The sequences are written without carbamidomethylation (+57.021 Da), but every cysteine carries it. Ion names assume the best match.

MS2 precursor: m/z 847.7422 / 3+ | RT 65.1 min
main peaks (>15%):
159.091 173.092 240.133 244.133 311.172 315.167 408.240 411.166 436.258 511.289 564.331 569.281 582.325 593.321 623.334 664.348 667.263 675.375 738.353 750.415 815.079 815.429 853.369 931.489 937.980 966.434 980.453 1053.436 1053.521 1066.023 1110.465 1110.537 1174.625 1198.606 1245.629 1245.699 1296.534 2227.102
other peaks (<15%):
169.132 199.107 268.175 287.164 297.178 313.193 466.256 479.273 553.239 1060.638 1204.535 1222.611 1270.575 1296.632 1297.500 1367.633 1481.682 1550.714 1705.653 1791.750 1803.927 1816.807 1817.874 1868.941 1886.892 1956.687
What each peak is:
- 411.17: y3 +S(ph)PK
- 553.24: y5 +AA
- 966.43: y9
- 980.45: y20²⁺
- 173.09: b2 +TA
- 244.13: b3 +A
- 315.17: b4 +A
- 511.29: b6 +PV
- 582.33: b7 +A
- 750.42: b9 +PA
- 1174.63: b14
- 815.08: precursor-H3PO4³⁺
- 240.13: int. AAP
- 311.17: int. AAAP
- 436.26: int. PVAPA
- 159.09: imm(W)
Shortlist:
* TAAAPVAPAPAAANAWGSLDANAAS(ph)PK	99%
Chemical formula: C108H170N31O38P
Calculated mass: 2540.2061 Da
Precursor mass error: -0.5 ppm
Share of listed intensity explained: 42%
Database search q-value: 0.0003

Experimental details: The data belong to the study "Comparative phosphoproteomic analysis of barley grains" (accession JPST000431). The sample: organism: Hordeum vulgare; material: seed embryo; extract: phosphopeptide enrichment (HAMMOC). Digestion: trypsin. Data were collected on TripleTOF 5600.